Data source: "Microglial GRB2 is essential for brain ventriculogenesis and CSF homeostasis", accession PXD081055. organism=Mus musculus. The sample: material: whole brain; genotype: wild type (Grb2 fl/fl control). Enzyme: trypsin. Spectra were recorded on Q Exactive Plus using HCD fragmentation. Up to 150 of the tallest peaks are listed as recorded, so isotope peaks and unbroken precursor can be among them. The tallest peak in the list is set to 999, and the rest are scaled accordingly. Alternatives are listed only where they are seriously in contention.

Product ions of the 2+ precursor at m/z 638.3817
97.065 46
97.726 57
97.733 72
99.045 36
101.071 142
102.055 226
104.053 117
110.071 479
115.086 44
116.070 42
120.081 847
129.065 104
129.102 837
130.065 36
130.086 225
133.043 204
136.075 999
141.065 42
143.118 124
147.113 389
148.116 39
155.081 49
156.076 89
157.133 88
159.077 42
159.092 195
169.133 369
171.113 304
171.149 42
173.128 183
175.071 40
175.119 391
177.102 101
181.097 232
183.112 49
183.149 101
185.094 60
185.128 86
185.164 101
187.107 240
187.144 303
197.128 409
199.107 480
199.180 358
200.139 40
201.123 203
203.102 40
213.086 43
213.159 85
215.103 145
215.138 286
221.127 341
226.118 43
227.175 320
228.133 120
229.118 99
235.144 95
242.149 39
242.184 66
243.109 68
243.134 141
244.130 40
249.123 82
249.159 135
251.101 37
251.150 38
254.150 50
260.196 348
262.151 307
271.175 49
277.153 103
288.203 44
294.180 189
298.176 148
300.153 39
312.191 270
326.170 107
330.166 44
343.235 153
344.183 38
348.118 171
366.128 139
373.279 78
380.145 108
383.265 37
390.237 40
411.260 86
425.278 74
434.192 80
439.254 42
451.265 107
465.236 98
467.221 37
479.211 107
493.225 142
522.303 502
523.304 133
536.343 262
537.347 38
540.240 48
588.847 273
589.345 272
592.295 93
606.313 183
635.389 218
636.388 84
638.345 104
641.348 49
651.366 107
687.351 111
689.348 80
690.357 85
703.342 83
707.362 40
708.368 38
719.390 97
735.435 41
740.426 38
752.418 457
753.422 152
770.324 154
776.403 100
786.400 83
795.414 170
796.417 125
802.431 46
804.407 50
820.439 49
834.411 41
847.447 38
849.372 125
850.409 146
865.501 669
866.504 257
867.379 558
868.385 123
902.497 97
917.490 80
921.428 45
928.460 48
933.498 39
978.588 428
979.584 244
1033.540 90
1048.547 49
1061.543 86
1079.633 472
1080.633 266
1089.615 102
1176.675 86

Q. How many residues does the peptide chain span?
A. Residues: 11.

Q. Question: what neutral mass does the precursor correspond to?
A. That works out to 1274.749 Da: (m/z − 1.00728) × 2.

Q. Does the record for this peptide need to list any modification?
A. None.

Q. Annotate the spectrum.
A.
y1 +K 147.113
y2 +L 260.196
y3 +I 373.279
y4 +Y 536.343
y5 +D 651.366
y6 +T 752.418
y7 +L 865.501
y8 +L 978.588
y9 +T 1079.633
y10 +P 1176.675
y10^2+ 588.847
b2 +VP 197.128
b3 +T 298.176
b4 +L 411.260
y1-H2O 129.102
y1-NH3 130.086
y2-H2O 242.184
a2 169.133
a4 383.265
int PTL-H2O 294.180
int PTL 312.191
int LTD 330.166
int TDY 380.145
int YIL 390.237
int PTLL 425.278
int LTDY 493.225
int PTLLTD 641.348
imm. Y 136.075
y1 isotope 148.116
y4 isotope 537.347
y10^2+ isotope 589.345
y6 isotope 753.422
y7 isotope 866.504
y8 isotope 979.584
y9 isotope 1080.633

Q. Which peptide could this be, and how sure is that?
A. VPTLLTDYILK
Match probability: 99%
Alternative assignments: none

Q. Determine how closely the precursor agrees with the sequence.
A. Theory gives m/z 638.3816; the error is then +0.2 ppm.

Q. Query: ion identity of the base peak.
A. What appears at m/z 136.075 is imm. Y, namely the immonium ion of tyrosine.

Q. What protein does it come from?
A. Fasciculation and elongation protein zeta-1 (Fez1, Q8K0X8), residues 377 to 387.